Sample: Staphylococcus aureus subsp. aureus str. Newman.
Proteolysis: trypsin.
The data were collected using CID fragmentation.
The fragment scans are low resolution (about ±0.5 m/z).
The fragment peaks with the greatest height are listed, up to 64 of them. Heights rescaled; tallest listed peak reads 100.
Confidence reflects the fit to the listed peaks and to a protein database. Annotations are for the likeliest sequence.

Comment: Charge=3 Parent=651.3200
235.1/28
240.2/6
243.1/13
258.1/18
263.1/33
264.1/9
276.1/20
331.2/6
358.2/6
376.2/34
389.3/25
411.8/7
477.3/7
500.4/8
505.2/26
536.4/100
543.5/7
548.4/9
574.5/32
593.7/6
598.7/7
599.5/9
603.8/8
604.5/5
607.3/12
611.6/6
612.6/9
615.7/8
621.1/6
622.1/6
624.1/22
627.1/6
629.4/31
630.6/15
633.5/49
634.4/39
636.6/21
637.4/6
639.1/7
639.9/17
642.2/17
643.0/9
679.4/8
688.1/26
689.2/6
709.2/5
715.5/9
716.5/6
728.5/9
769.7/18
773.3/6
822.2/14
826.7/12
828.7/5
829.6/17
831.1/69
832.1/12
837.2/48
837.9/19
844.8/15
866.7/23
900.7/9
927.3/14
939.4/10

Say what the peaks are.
[(500.4, "y4"), (629.4, "y5"), (728.5, "y6"), (829.6, "y7"), (900.7, "y8"), (709.2, "y12++"), (773.3, "y13++"), (831.1, "y14++"), (866.7, "y15++"), (536.4, "b4"), (939.4, "b7"), (389.3, "b3-H2O")]

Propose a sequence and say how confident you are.
[Carbamidomethyl]-YADEC[Carbamidomethyl]KDIATVEQKPK
Conf.: 0.85
Lower-ranked matches: none

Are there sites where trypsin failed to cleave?
1 missed: after K6.

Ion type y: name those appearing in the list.
y4, y5, y6, y7, y8, y12, y13, y14 and y15.